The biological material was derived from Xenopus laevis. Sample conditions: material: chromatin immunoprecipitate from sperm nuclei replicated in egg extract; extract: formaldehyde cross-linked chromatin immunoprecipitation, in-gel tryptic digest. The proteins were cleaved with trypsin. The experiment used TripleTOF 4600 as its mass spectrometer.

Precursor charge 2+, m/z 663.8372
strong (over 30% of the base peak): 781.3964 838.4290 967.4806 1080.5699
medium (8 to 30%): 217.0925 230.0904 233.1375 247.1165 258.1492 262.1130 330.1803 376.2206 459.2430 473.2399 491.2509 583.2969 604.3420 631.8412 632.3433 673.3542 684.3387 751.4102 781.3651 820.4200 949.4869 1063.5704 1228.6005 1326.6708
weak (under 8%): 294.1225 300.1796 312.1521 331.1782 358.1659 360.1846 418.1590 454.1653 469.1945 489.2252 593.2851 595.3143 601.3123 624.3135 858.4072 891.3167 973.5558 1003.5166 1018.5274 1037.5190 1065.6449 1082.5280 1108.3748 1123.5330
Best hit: VM(+15.99)LESFIDTQK (99%)
Mods: oxidation on M2 | Calculated mass: 1325.6537 Da | Matched intensity: 52% | Cleavages seen: 7 of 10 | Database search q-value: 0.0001
Interpreted peaks: {"247.12": "b2", "258.15": "y2-NH3", "376.22": "y3", "473.24": "y4-H2O", "491.25": "y4", "604.34": "y5", "631.84": "prec-CH4SO++", "632.34": "prec-CH4SO++ iso1", "751.41": "y6", "820.42": "y7-H2O", "838.43": "y7", "949.49": "y8-H2O", "967.48": "y8", "1080.57": "y9", "1326.67": "prec"}